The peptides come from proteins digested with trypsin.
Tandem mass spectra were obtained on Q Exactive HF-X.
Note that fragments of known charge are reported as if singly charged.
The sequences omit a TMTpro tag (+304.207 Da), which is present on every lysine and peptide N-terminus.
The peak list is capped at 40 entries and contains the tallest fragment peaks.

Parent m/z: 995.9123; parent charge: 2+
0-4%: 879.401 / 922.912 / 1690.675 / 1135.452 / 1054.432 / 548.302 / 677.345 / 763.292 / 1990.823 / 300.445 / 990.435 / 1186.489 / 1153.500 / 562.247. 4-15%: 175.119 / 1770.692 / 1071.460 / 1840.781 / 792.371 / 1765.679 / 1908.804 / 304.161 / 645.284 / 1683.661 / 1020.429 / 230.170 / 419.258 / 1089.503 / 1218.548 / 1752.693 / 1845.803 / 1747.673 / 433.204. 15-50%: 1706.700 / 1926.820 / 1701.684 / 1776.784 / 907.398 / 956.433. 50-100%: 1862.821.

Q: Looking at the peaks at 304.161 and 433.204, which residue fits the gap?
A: Delta = 129.043; match: glutamate (E) (residue mass 129.043).

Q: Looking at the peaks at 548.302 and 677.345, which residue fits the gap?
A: Measured gap 129.043 versus residue mass 129.043: a match to glutamate (E).

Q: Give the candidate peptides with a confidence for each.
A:
1. NEEDDM(ox)VEM(ox)EEER - 0.99

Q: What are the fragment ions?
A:
907.398: b5
175.119: y1
792.371: b4
304.161: y2
645.284: y5-CH4SO
1020.429: y8-CH4SO
419.258: b1
1089.503: b7-CH4SO
1218.548: b8-CH4SO
433.204: y3
879.401: a5
1135.452: y9-CH4SO
1054.432: b6
548.302: b2
677.345: b3
1990.823: prec
990.435: b6-CH4SO
1153.500: b7
562.247: y4

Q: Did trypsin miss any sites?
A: No missed sites.